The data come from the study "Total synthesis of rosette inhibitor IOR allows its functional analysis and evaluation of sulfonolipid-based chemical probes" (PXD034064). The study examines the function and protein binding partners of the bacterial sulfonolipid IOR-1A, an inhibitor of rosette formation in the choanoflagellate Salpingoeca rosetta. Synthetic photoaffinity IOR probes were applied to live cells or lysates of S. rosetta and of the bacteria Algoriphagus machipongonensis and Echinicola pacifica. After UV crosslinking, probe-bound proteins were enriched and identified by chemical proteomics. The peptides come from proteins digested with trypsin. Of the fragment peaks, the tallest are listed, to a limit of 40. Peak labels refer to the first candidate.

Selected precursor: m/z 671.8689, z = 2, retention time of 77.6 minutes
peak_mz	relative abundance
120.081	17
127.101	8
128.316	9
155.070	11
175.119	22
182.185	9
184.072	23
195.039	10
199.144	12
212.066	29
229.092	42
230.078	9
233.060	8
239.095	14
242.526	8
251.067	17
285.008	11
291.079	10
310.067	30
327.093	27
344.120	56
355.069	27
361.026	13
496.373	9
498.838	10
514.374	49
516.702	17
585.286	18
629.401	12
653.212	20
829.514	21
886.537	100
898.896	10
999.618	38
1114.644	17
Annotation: y1 (175.119), y4 (514.374), y5 (629.401), y7 (829.514), y8 (886.537), y9 (999.618), y10 (1114.644), b2 (229.092), b3 (344.120), b2-NH3 (212.066), b3-NH3 (327.093), int(ND) (230.078)
Peptide: NNDLGSIDLLLR
Est. probability: 99%
Other possibilities: -
Molecular formula: C57H99N17O20; Calculated mass: 1341.7252 Da; Cleavages seen: 7 of 11; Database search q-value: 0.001; Protein's organism: Echinicola pacifica